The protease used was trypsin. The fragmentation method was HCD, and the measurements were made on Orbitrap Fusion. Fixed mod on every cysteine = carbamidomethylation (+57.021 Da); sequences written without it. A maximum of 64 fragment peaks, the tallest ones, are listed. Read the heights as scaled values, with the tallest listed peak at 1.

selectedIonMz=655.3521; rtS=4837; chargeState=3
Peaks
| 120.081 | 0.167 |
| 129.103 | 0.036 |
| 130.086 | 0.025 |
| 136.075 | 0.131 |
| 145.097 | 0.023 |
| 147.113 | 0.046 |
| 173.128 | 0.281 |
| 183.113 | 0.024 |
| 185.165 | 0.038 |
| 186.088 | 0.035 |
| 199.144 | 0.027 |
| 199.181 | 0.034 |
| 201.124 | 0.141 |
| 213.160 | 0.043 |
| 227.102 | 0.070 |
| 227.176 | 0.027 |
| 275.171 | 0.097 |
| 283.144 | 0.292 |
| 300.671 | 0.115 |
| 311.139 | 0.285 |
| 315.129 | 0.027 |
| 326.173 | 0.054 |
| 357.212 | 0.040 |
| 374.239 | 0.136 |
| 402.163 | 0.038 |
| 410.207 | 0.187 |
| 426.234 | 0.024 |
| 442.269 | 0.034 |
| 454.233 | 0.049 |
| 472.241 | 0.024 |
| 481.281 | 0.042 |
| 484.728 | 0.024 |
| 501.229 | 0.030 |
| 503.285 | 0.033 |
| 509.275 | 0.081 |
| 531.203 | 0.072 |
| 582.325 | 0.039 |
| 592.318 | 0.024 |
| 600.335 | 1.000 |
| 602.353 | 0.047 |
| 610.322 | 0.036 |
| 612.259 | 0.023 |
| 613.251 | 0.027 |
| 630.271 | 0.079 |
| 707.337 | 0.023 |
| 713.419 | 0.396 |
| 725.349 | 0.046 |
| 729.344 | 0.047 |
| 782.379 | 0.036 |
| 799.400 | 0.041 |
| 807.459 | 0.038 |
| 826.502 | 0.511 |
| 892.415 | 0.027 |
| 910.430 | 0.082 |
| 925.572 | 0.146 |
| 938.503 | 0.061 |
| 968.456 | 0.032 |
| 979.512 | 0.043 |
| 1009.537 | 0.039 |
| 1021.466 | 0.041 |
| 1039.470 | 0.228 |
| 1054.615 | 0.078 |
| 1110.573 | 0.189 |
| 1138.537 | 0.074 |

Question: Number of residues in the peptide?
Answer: Residues: 18.

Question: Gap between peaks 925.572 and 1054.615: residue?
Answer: That is a gap of 129.043, so it matches glutamate (E) (residue mass 129.043).

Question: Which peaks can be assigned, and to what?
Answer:
m/z 147.113: y1+ +K
m/z 275.171: y3+ +GA
m/z 374.239: y4+ +V
m/z 503.285: y5+ +E
m/z 600.335: y6+ +P
m/z 300.671: y6++
m/z 713.419: y7+ +L
m/z 357.212: y7++
m/z 826.502: y8+ +L
m/z 925.572: y9+ +V
m/z 1054.615: y10+ +E
m/z 311.139: b2+ +FY
m/z 410.207: b3+ +V
m/z 509.275: b4+ +V
m/z 610.322: b5+ +T
m/z 725.349: b6+ +D
m/z 910.430: b8+ +GQ
m/z 1039.470: b9+ +E
m/z 1138.537: b10+ +V
m/z 129.103: y1-H2O+
m/z 130.086: y1-NH3+
m/z 201.124: y2-NH3+
m/z 582.325: y6-H2O+
m/z 592.318: b5-H2O+
m/z 707.337: b6-H2O+
m/z 892.415: b8-H2O+
m/z 1021.466: b9-H2O+
m/z 283.144: a2+
m/z 481.281: a4+
m/z 185.165: internal VL-CO
m/z 186.088: internal GQ
m/z 199.144: internal VV
m/z 199.181: internal LL-CO
m/z 213.160: internal VL
m/z 227.102: internal PE
m/z 227.176: internal LL
m/z 315.129: internal GQE
m/z 326.173: internal PEV
m/z 402.163: internal TDGQ
m/z 120.081: imm(F)
m/z 136.075: imm(Y)

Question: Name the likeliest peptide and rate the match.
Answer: FYVVTDGQEVLLPEVGAK
Assignment confidence: 0.99
Competing matches: none close